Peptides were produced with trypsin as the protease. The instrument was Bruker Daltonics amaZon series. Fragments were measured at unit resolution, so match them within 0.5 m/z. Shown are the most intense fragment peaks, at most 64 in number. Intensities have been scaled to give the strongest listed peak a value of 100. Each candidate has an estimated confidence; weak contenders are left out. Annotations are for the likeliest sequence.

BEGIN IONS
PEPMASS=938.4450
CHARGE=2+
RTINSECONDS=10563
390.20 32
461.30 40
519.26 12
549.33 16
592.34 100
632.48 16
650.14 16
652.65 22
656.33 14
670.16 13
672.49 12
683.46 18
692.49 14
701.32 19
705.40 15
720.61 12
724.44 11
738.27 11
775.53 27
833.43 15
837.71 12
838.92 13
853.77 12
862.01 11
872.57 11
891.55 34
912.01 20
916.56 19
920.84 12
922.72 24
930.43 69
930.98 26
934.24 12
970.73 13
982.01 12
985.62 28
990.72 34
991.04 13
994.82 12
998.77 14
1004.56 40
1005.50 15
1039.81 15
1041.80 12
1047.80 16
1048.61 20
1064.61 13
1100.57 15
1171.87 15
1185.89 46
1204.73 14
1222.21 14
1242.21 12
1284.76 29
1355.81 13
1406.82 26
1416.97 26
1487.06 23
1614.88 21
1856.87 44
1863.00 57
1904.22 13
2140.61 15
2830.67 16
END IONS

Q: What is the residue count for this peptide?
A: 18 residues.

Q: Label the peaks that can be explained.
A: 390.20 -> y3, 461.30 -> y4, 592.34 -> y5, 705.40 -> y6, 891.55 -> y8, 1004.56 -> y9, 1204.73 -> y11, 1406.82 -> y13, 853.77 -> y16^2, 672.49 -> b7, 872.57 -> b9, 985.62 -> b10, 1100.57 -> b11, 1284.76 -> b13, 1614.88 -> b16, 930.43 -> p-17^2, 1005.50 -> y9 iso1

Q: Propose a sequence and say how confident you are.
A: {"VADAISDSILDAIMAQDK": "very high"}

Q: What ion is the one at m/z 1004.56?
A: The m/z 1004.56 peak is y9, meaning the last 9 residues (LDAIMAQDK), charge 1+.

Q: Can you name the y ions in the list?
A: y3, y4, y5, y6, y8, y9, y11, y13 and y16.

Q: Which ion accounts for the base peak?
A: For m/z 592.34, the assignment is y5: the last 5 residues (MAQDK), charge 1+.

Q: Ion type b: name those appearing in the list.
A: b7, b9, b10, b11, b13 and b16.